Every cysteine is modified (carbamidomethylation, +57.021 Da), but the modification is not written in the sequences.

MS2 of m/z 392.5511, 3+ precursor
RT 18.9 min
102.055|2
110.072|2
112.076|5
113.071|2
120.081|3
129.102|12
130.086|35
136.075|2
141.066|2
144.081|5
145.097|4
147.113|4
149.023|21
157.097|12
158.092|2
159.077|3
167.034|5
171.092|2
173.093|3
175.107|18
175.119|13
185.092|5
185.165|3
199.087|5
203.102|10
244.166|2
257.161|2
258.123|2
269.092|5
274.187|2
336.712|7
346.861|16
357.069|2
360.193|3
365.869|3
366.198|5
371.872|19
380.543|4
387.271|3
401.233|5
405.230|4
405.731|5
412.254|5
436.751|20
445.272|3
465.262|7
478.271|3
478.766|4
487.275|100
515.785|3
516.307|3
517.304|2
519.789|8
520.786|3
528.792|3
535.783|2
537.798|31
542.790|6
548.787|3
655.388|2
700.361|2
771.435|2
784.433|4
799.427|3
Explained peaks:
  175.12 y1 +R
  274.19 y2 +V
  387.27 y3 +I
  336.71 y5^2 +RE
  401.23 y6^2 +E
  436.75 y7^2 +A
  487.28 y8^2 +T
  537.80 y9^2 +T
  203.10 b2 +TT
  158.09 y1-NH3
  257.16 y2-NH3
  655.39 y5-NH3
  784.43 y6-NH3
  478.27 y8-H2O^2
  478.77 y8-NH3^2
  528.79 y9-H2O^2
  185.09 b2-H2O
  175.11 a2
  145.10 TA-CO internal
  173.09 TA internal
  102.06 immonium E
Peptide: TTTAEREIVR
Probability correct: 99%
Formula: C48H86N16O18 | Calculated monoisotopic mass: 1174.6306 Da | Stretches of unproven order: R6-E7

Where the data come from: Taxon: Homo sapiens. Conditions of this sample: strain: HUVEC; material: endothelial cell lysate immunoprecipitate; genotype: p130Cas 15F mutant overexpression; treatment: VEGF; time: 30 min; extract: p130Cas IP; method: nanoLC-MS/MS Q Exactive, label-free DDA. Fragmented using HCD.